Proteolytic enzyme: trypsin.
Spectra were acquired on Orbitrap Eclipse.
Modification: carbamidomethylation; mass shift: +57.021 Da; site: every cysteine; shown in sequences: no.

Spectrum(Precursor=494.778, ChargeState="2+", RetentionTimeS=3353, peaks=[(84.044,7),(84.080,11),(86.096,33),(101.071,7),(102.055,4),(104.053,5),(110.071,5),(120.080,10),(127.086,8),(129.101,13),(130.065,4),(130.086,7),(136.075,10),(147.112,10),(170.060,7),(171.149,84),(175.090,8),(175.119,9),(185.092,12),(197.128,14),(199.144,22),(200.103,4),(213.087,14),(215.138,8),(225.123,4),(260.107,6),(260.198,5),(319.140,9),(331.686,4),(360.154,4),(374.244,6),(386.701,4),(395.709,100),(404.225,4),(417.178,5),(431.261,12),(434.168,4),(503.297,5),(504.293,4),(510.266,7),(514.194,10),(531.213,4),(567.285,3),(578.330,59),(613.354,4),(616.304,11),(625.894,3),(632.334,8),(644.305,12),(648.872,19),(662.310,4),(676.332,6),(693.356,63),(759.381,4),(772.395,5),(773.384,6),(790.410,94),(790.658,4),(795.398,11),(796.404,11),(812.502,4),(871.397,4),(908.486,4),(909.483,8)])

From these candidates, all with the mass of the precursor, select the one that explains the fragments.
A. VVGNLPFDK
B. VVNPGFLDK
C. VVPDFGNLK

C, VVPDFGNLK. Totals of matched b and y ions: 4 for A, 4 for B and 9 for C.

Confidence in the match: very strong
Fragment annotation: 147.112 is y1; 260.198 is y2; 374.244 is y3; 431.261 is y4; 578.330 is y5; 693.356 is y6; 790.410 is y7; 395.709 is y7++; 199.144 is b2; 129.101 is y1-H2O; 130.086 is y1-NH3; 676.332 is y6-NH3; 772.395 is y7-H2O; 773.384 is y7-NH3; 386.701 is y7-H2O++; 171.149 is a2; 185.092 is internal PD-CO; 197.128 is internal VP; 213.087 is internal PD; 319.140 is internal FGN; 360.154 is internal PDF; 417.178 is internal PDFG; 434.168 is internal DFGN; 644.305 is internal PDFGNL; 84.080 is Imm-K-NH3; 86.096 is Imm-L/I; 120.080 is Imm-F